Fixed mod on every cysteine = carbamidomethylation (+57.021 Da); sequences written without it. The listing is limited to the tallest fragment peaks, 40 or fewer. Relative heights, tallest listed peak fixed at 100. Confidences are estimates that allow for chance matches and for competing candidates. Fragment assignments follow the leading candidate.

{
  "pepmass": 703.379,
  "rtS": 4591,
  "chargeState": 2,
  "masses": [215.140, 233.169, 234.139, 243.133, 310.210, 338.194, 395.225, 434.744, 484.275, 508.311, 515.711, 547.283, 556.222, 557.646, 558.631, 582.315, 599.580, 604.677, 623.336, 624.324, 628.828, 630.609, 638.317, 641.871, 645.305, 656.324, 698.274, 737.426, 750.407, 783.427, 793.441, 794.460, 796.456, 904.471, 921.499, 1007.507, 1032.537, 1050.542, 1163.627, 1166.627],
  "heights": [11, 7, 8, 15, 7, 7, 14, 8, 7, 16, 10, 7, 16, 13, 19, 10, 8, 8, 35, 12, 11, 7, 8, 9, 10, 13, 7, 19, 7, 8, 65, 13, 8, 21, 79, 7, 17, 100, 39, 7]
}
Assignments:
395.225	y3
508.311	y4
623.336	y5
793.441	y7
921.499	y8
1050.542	y9
1163.627	y10
582.315	y10^2+
243.133	b2
783.427	b7
904.471	y8-17
1032.537	y9-18
215.140	a2
484.275	int IIEQ
ID: EIIEQGIDLFTK, almost certain
Elemental formula: C64H104N14O21 | Bonds covered: 7 of 11 | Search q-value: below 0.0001 | Stretches of unproven order: E1-I2, G6-I7, F10-K12

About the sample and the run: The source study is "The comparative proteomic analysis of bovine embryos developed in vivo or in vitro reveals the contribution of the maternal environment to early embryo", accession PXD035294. Species sampled: Bos taurus. Conditions of this sample: material: pool of 4 embryos; time: blastocyst. Peptides were generated by digestion with trypsin. Note that the instrument was timsTOF.